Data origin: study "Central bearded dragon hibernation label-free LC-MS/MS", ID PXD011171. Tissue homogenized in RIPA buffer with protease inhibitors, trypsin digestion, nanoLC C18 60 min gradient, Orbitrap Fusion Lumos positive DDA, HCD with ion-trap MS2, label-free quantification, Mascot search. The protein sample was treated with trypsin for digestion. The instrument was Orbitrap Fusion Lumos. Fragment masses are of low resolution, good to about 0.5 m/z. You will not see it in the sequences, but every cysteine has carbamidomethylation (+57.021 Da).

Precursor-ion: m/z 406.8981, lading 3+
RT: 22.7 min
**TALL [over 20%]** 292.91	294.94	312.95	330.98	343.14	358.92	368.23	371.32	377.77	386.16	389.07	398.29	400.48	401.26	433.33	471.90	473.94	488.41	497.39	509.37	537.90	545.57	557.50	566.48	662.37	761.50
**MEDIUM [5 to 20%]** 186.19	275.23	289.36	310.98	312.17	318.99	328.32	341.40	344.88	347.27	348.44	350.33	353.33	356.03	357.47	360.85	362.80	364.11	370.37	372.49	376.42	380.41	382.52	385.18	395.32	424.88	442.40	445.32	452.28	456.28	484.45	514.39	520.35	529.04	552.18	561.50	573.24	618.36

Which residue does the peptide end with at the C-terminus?
K (lysine).

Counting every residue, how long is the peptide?
It contains 13 residues.

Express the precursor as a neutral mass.
From (m/z − 1.00728) × 3 we get 1217.672 Da.

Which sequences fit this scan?
#1 SGGAGKVTKSAQK, 0.99

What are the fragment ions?
275.23 is y2, 312.17 is b5-H2O, 433.33 is y4, 445.32 is y8 2+, 473.94 is y9 2+, 509.37 is y10 2+, 537.90 is y11 2+, 557.50 is b7 or y12-H2O 2+, 561.50 is y5, 566.48 is y12 2+, 662.37 is y6, 761.50 is y7

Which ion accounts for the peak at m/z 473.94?
You are looking at y9 2+ at m/z 473.94, which corresponds to the last 9 residues (GKVTKSAQK), charge 2+.

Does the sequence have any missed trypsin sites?
After K6 and K9; 2 in total.

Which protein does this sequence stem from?
Elongation factor 1-alpha (EEF1A2, A0ABM5G5B4), residues 445 to 457.